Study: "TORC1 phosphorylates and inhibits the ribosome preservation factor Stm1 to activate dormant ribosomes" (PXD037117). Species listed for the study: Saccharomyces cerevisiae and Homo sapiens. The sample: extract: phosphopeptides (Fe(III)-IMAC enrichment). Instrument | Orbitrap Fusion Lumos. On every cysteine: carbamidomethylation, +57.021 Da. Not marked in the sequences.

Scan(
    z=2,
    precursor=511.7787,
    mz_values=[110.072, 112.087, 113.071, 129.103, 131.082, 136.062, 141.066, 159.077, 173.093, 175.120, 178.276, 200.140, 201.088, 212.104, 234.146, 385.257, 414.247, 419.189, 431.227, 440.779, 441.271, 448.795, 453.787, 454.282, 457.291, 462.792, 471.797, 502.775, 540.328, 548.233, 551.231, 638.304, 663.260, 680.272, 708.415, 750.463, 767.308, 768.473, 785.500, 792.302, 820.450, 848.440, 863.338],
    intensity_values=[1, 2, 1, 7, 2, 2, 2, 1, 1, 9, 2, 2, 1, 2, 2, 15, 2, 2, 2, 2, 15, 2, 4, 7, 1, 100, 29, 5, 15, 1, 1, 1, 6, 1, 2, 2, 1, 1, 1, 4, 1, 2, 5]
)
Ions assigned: nothing assigned
Hits: not identified
Neutral mass: 1021.543 Da